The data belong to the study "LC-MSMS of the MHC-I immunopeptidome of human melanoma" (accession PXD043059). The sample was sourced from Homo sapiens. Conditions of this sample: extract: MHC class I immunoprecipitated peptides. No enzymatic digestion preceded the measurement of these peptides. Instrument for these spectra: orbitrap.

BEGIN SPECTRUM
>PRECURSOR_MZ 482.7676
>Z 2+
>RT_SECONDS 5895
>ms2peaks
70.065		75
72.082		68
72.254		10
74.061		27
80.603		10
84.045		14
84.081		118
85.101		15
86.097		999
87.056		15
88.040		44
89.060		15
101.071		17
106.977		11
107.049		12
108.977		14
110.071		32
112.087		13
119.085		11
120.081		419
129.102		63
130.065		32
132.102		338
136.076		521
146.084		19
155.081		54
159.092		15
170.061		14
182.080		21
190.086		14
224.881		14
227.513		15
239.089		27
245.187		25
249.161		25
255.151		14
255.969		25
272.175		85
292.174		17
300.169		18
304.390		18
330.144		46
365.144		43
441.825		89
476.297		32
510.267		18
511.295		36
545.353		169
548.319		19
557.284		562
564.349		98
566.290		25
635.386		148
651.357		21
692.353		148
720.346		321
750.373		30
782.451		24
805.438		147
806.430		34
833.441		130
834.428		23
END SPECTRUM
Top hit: [-17.0265]-QAFARYLL
Match confidence: 99%
Close rivals: -
Explained intensity: 73%
From protein: Interferon regulatory factor 9 (IRF9, Q00978)
Position in protein: 372-379
Species: Homo sapiens
Annotated peaks: a1 = 84.045, imm L/I = 86.097, imm Q = 101.071, imm R-NH3 = 112.087, imm F = 120.081, y1 = 132.102, imm Y = 136.076, a2 = 155.081, y2 = 245.187, b3 = 330.144, b5 = 557.284, y4 = 564.349, y5 = 635.386, a6 = 692.353, b6 = 720.346, y6 = 782.451, a7 = 805.438, b7 = 833.441